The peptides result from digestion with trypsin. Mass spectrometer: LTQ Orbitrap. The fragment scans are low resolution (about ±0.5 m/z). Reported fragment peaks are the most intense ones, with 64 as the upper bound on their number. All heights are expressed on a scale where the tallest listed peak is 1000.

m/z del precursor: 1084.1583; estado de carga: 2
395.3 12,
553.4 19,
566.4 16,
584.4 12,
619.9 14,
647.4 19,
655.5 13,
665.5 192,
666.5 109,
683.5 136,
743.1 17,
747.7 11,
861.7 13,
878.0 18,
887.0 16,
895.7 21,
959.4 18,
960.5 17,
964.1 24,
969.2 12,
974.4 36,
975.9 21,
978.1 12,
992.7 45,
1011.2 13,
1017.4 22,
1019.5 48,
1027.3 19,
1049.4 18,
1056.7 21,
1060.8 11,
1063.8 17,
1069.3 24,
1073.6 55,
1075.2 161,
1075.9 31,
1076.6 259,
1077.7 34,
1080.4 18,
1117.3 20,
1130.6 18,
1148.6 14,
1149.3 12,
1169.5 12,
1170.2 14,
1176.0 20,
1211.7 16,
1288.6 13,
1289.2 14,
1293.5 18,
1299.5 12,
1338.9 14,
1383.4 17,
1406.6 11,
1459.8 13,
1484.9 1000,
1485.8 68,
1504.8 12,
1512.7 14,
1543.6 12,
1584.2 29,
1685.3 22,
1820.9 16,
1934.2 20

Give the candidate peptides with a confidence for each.
VLGVNTVPVLVGPVSYLLLSK
Estimated probability: 0.99

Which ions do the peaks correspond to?
1019.5  y9
1076.6  y10 +G
1484.9  y14
1584.2  y15 +V
683.5  b7
992.7  b10 +PVL
1934.2  b19
665.5  b7-H2O
1073.6  b11-H2O
1075.2  p-H2O^2
1075.9  p-NH3^2
666.5  b7-H2O isotope
1077.7  y10 isotope
1485.8  y14 isotope

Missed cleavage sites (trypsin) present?
No.

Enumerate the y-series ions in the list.
y9, y10, y14 and y15.

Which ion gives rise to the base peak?
That peak, m/z 1484.9, is y14: the last 14 residues (PVLVGPVSYLLLSK), charge 1+.

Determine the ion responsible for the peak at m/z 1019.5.
It is y9 at m/z 1019.5: the last 9 residues (PVSYLLLSK), charge 1+.